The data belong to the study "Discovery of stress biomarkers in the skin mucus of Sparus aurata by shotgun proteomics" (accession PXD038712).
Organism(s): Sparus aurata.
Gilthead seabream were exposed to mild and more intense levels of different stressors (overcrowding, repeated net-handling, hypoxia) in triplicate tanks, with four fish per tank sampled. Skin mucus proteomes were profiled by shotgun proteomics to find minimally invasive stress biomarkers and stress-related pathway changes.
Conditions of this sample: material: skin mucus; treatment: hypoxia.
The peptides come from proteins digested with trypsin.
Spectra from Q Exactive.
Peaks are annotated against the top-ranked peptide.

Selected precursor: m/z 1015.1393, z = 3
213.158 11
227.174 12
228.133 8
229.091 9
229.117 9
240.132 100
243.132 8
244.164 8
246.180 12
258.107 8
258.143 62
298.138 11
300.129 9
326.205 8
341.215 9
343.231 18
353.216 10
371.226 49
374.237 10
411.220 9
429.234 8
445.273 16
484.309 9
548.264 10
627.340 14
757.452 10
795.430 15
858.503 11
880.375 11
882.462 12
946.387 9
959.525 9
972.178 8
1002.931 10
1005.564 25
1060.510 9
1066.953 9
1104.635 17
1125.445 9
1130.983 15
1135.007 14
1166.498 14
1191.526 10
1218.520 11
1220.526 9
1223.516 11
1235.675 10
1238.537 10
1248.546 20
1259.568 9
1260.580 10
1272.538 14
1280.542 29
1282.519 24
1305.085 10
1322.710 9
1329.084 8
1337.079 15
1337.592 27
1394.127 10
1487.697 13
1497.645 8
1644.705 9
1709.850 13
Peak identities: [(246.180, "y2"), (374.237, "y3"), (445.273, "y4"), (1282.519, "y11"), (1497.645, "y13"), (1644.705, "y14"), (880.375, "y15 2+"), (1066.953, "y18 2+"), (1130.983, "y19 2+"), (1166.498, "y20 2+"), (1223.516, "y21 2+"), (1280.542, "y22 2+"), (1337.079, "y23 2+"), (258.143, "b3"), (371.226, "b4"), (484.309, "b5"), (1218.520, "y11-CH4SO"), (1191.526, "y21-CH4SO 2+"), (1248.546, "y22-CH4SO 2+"), (1305.085, "y23-CH4SO 2+"), (240.132, "b3-H2O"), (353.216, "b4-H2O"), (343.231, "a4"), (213.158, "internal VL"), (227.174, "internal LI"), (228.133, "internal IN"), (229.091, "internal NN"), (243.132, "internal EL"), (258.107, "internal QE"), (300.129, "internal NNA"), (341.215, "internal LIN"), (1337.592, "y23 2+ iso1")]
Proposed peptides:
1. GTVLINNAQELMDFSKGEEDM[Oxidation]MEAQVK [50%]
2. GTVLINNAQELMDFSKGEEDMM[Oxidation]EAQVK [45%]
Localization is not certain.
Taxon: Sparus aurata; Observed mass: 3042.396 Da